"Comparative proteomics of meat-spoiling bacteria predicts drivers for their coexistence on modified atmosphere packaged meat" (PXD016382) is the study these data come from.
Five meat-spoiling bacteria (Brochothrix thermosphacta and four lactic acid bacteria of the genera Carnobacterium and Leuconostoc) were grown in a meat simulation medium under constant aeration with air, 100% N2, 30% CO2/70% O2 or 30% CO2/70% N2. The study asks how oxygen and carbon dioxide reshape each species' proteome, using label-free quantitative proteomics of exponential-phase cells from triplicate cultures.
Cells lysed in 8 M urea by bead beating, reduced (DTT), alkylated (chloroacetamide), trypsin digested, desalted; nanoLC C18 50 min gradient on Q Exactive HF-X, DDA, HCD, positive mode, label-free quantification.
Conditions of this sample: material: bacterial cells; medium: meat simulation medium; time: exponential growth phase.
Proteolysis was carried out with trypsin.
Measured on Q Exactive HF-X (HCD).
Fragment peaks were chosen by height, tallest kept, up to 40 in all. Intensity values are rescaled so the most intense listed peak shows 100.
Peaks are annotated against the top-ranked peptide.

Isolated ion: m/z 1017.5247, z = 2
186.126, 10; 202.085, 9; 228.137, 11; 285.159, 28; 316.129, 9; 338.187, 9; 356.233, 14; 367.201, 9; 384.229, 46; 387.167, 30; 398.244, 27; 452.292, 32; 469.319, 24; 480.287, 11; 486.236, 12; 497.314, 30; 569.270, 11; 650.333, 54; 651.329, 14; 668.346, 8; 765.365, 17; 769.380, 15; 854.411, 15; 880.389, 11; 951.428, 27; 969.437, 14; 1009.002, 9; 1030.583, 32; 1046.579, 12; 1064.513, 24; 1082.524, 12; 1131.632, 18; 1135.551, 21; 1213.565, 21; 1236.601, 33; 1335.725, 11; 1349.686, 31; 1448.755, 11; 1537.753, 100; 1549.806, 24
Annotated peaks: y13 = 1537.75, internal GLNV = 384.23, b5 = 497.31, internal GLN = 285.16, b4 = 398.24, y8-H2O = 951.43, a5 = 469.32, y9-H2O = 1064.51, y10 = 1213.57, y13(2+) = 769.38, y7 = 854.41, y8 = 969.44, y9 = 1082.52, b5-NH3 = 480.29, y2 = 338.19
Proposed peptide: IGLNVPNIMLDQTTGEYR, probability 0.90
Mods: none
Elemental formula: C88H144N24O29S
Monoisotopic mass: 2033.0252 Da
Explained intensity: 47%
Bonds covered: 7 of 17
Protein: Large ribosomal subunit protein bL32 (rpmF, A0AB35FXS0)
Protein positions: 20-37
Protein's organism: Leuconostoc gelidum
Observed mass: 2033.035 Da
Stretches of unproven order: I1-N4, P6-I8, Q12-E16, Y17-R18